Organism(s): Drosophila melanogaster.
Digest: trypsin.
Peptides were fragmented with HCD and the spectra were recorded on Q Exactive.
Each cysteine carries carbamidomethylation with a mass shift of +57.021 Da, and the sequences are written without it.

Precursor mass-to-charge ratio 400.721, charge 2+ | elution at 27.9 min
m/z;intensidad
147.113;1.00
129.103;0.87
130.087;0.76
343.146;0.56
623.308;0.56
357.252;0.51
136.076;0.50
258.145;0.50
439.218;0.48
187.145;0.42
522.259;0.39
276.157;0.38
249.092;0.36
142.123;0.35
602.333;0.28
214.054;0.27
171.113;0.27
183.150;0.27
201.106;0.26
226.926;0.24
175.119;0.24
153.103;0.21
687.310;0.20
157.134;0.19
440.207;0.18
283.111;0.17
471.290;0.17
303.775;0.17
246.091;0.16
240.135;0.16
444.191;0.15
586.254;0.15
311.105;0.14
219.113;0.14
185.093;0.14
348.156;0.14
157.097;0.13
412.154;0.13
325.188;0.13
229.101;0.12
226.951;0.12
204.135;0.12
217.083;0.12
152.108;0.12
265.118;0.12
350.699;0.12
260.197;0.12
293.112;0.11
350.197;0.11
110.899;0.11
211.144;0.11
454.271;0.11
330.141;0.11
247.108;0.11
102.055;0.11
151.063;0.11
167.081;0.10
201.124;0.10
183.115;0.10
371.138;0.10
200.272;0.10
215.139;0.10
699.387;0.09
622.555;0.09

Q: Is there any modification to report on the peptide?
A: The answer is no.

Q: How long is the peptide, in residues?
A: Number of residues: 7.

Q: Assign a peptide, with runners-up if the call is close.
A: TPMNPIK (firm, 99%)

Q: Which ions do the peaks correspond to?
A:
129.103	y1-H2O+
130.087	y1-NH3+
147.113	y1+
171.113	a2+
260.197	y2+
325.188	internal NPI
343.146	internal PMN
350.197	y6++
357.252	y3+
444.191	b4+
454.271	y4-NH3+
471.290	y4+
602.333	y5+
699.387	y6+

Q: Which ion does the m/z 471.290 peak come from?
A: The annotation at m/z 471.290 is y4+, which stands for the last 4 residues (NPIK), charge 1+.

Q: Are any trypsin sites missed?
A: No site was missed.